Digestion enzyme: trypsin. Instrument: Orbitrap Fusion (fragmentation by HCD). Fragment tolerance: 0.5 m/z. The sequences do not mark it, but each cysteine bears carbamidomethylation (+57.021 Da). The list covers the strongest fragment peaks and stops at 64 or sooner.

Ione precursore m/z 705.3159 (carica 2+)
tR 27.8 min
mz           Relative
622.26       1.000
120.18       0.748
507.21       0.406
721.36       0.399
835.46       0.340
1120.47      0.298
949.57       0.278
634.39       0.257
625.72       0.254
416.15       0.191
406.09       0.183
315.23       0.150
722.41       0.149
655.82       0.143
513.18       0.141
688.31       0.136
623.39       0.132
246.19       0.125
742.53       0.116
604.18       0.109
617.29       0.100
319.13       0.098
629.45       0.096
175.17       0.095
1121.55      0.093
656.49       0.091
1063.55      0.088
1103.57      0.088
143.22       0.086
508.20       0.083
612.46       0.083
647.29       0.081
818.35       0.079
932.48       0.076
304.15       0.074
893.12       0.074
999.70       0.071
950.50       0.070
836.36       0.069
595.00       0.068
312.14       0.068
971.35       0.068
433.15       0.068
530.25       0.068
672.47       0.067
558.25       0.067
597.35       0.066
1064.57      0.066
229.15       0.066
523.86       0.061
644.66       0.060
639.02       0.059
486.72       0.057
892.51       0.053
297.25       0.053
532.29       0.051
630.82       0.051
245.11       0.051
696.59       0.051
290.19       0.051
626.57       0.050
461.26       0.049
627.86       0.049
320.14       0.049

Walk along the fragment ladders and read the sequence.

The precursor m/z of 705.3159 at charge 2+ translates to a neutral mass of 1408.617 Da.

y ladder, read from the C-terminal end, beginning with water plus a proton (19.018):
y1 175.17: +156.15 = R
y2 246.19: +71.02 = A
y3 406.09: +159.90 = C(+57.02)
y4 507.21: +101.12 = T
y5 622.26: +115.05 = D
y6 721.36: +99.10 = V
y7 835.46: +114.10 = N
y8 949.57: +114.11 = N
y9 1063.55: +113.98 = N
y10 1120.47: +56.92 = G
The last y ion falls 289.15 short of MH+, which corresponds to a mass that would fit C(+57.02) + E

With a proton (1.007) as the starting point, the b ladder from the N-terminus reads:
b2 143.22: +142.21 = tentatively A + A
b3 290.19: +146.97 = F
b5 461.26: +171.07 = a mass that would fit G + N

From these steps alone: [142.21]FGNNNVDTCAR.

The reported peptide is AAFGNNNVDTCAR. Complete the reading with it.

142.21: AA, 142.074 by calculation
Total: 1408.615 Da calculated, 1408.617 Da from the precursor.

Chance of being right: 0.99
Peak labels: 175.17 -> y1, 246.19 -> y2, 406.09 -> y3, 507.21 -> y4, 622.26 -> y5, 721.36 -> y6, 835.46 -> y7, 949.57 -> y8, 1063.55 -> y9, 532.29 -> y9(2+), 1120.47 -> y10, 634.39 -> y11(2+), 143.22 -> b2, 290.19 -> b3, 461.26 -> b5, 229.15 -> y2-NH3, 818.35 -> y7-NH3, 932.48 -> y8-NH3, 1103.57 -> y10-NH3, 558.25 -> b6-NH3, 319.13 -> a4, 120.18 -> F immonium, 508.20 -> y4 M+1, 623.39 -> y5 M+1, 722.41 -> y6 M+1, 836.36 -> y7 M+1, 950.50 -> y8 M+1, 1064.57 -> y9 M+1, 1121.55 -> y10 M+1